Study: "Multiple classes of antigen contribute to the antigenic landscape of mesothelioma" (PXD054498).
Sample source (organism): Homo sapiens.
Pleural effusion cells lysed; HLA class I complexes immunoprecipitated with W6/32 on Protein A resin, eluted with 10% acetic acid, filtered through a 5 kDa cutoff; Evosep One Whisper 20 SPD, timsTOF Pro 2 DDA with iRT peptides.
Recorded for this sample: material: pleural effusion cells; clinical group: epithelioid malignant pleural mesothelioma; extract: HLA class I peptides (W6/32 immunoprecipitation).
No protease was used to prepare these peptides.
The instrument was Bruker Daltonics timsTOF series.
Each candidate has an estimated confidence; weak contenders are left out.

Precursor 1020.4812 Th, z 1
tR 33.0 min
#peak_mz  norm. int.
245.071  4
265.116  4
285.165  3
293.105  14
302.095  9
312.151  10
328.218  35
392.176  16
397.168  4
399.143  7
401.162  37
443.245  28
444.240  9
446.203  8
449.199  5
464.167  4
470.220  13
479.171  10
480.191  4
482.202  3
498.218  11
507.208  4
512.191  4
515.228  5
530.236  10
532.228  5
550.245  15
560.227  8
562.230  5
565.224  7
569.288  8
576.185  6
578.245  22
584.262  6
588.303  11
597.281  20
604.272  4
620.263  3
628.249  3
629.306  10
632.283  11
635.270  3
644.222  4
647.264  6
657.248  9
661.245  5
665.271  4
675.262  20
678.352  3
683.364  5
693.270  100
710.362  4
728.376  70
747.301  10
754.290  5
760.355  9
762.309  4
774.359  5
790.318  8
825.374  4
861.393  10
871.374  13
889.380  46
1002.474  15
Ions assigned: y3 at 328.218, y4 at 443.245, y6 at 629.306, y7 at 728.376, b2 at 293.105, b3 at 392.176, b4 at 449.199, b5 at 578.245, b6 at 693.270, b7 at 790.318, b8 at 889.380, y7-H2O at 710.362, b5-H2O at 560.227, b6-H2O at 675.262, b8-H2O at 871.374, a2 at 265.116, a5 at 550.245, a6 at 665.271, a8 at 861.393, precursor-H2O at 1002.474, ED internal at 245.071, GED internal at 302.095, DPV internal at 312.151, GEDP internal at 399.143, VGED internal at 401.162
Best hit: YEVGEDPVL
How sure: 99%
Theoretical neutral mass: 1019.4811 Da; Precursor mass error: -7.1 ppm; Cleavages seen: 7 of 8; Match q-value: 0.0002; Source protein: Epididymis-specific alpha-mannosidase (MAN2B2, Q9Y2E5); Position in protein: 921-929; Species: Homo sapiens; Observed mass: 1019.474 Da; Order not shown by the fragments: Y1-E2